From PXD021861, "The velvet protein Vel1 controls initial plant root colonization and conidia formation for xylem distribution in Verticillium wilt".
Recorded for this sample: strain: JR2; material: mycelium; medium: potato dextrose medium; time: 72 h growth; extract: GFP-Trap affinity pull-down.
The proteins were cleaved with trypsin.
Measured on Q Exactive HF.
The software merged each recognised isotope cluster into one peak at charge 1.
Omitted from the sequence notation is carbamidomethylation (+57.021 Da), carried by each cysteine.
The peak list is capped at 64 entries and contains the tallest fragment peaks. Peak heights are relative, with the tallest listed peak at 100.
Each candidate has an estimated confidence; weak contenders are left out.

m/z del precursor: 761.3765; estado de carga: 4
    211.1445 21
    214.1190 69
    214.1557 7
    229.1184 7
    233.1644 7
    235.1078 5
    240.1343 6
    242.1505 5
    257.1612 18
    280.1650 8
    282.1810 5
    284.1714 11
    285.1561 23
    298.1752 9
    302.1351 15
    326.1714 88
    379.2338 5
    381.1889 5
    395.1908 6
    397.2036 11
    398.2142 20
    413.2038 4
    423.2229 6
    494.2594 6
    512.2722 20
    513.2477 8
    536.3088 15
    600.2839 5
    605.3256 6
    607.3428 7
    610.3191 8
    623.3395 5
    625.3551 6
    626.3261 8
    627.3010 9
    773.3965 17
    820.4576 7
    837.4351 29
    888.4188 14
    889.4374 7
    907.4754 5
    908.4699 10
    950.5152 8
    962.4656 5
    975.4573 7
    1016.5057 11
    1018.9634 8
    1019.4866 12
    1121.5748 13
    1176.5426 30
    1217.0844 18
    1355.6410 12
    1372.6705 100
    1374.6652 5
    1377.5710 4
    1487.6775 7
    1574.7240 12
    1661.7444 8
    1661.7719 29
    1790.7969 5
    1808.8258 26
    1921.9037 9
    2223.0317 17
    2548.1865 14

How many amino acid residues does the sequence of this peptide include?
28 amino acid residues.

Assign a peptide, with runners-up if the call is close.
{"GGVAPLDPISVDLFSSDPVCKDFLDNHK": "very high"}

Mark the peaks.
211.1445 [internal-PL]; 214.1190 [b3]; 229.1184 [internal-LD]; 235.1078 [internal-FS]; 257.1612 [a4]; 280.1650 [internal-PIS-H2O]; 282.1810 [internal-APL]; 284.1714 [y2]; 285.1561 [b4]; 298.1752 [internal-PIS]; 302.1351 [internal-SVD]; 326.1714 [internal-PLD]; 381.1889 [y3-NH3]; 398.2142 [y3]; 413.2038 [internal-DPIS]; 423.2229 [internal-PLDP]; 512.2722 [internal-PISVD]; 513.2477 [y4]; 536.3088 [internal-PLDPI]; 600.2839 [internal-PVCKD]; 610.3191 [b7]; 623.3395 [internal-PLDPIS]; 625.3551 [internal-PISVDL]; 626.3261 [y5]; 773.3965 [y6]; 820.4576 [b9]; 888.4188 [y7]; 907.4754 [b10]; 1016.5057 [y8]; 1018.9634 [y17^2]; 1121.5748 [b12]; 1176.5426 [y9]; 1217.0844 [y21^2]; 1355.6410 [y11-NH3]; 1372.6705 [y11]; 1487.6775 [y12]; 1574.7240 [y13]; 1661.7719 [y14]; 1790.7969 [y15-H2O]; 1808.8258 [y15]; 1921.9037 [y16]; 2223.0317 [y19]; 2548.1865 [y22]

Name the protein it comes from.
D-lactate dehydratase (VDGE_09321, A0A366NI64), residues 53 to 80 (other genes whose proteins hold it: 1).